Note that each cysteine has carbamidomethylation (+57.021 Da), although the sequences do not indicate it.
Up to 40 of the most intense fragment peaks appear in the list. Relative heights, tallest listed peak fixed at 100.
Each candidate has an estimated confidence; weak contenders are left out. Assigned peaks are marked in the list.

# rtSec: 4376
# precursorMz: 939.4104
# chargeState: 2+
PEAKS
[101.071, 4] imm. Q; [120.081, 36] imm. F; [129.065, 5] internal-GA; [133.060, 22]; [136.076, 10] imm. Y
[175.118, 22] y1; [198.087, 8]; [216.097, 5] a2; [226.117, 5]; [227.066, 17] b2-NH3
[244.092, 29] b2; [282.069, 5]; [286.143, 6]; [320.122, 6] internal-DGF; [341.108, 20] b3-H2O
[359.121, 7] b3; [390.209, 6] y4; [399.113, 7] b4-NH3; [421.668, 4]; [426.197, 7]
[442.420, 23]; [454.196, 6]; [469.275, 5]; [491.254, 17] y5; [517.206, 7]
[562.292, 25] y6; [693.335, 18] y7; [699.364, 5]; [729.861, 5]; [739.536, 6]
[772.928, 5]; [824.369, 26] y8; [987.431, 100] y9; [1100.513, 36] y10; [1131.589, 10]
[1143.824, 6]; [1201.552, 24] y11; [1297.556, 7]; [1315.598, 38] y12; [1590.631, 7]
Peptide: DQDGFNTIYMMATSGAR
ID confidence: 99%
Not ruled out: nothing close
Modified residues: none; Formula: C78H120N22O28S2; Monoisotopic mass: 1876.8084 Da; Precursor mass error: -1.1 ppm; Bonds covered: 12 of 16; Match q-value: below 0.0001; From protein: DNA-directed RNA polymerase subunit beta' (rpoC, A0AA87NRH8); Location: 679-695; Neutral mass: 1876.806 Da; Order taken from the database: D1-Q2, G4-F5, S14-A16

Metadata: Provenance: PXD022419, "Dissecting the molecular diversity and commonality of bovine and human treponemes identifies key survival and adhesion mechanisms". Conditions of this sample: material: cell pellet. Digestion was done with trypsin. Tandem mass spectra were obtained on Q Exactive.